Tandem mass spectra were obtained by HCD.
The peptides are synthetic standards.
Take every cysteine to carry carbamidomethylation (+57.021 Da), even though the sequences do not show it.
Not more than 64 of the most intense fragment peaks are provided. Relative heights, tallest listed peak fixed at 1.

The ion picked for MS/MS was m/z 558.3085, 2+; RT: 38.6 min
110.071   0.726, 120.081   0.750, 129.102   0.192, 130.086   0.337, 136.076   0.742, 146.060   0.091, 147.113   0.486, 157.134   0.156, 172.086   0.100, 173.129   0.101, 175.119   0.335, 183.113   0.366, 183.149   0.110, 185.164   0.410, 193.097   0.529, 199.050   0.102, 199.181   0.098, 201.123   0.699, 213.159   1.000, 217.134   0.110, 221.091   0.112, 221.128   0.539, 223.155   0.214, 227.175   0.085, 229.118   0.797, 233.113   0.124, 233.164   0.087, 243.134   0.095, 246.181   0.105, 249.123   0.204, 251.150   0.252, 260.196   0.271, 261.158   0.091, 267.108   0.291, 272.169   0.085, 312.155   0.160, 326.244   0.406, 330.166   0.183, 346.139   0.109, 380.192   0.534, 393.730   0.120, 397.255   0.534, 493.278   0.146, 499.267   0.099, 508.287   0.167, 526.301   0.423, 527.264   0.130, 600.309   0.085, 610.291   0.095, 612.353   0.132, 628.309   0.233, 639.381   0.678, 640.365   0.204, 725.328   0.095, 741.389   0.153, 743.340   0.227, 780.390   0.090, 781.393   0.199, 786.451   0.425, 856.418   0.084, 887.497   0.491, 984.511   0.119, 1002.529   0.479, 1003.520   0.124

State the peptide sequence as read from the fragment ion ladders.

The neutral mass is 1114.602 Da for the 2+ precursor at m/z 558.3085.

y ladder, starting at 19.018 for water plus a proton, read from the C-terminus:
y1 147.113: +128.095 = K
y2 260.196: +113.083 = L/I
y3 397.255: +137.059 = H
y4 526.301: +129.046 = E
y5 639.381: +113.080 = L/I
y6 786.451: +147.070 = F
y7 887.497: +101.046 = T
y8 1002.529: +115.032 = D
Difference between MH+ and the last y ion: 113.08 = L/I

b series, N-terminal residue first, counted from a proton (1.007):
b2 229.118: +228.111 = a mass that would fit D + L/I, or E + V, or M + P
b3 330.166: +101.048 = T
b ion 856.418: +526.252 = residues not identified by this step
Last b ion to MH+ minus water: 241.18 = a mass that would fit K + L/I

It matches LDTFLEHIK, which is 1114.602 Da by calculation. The steps do not tell L from I, so the letters chosen there are not shown by the ladders.

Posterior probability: 99%
Matched peaks: 110.071 is imm(H) | 120.081 is imm(F) | 129.102 is y1-H2O | 130.086 is y1-NH3 | 147.113 is y1 | 201.123 is a2 | 221.128 is int. TF-CO | 223.155 is int. HI-CO | 229.118 is b2 | 233.164 is int. FL-CO | 243.134 is int. LE | 249.123 is int. TF | 251.150 is int. HI | 260.196 is y2 | 261.158 is int. FL | 267.108 is int. EH | 312.155 is b3-H2O | 330.166 is b3 | 380.192 is int. LEH | 393.730 is y6^2 | 397.255 is y3 | 493.278 is int. LEHI | 508.287 is y4-H2O | 526.301 is y4 | 527.264 is int. FLEH | 639.381 is y5 | 786.451 is y6 | 856.418 is b7 | 887.497 is y7 | 984.511 is y8-H2O | 1002.529 is y8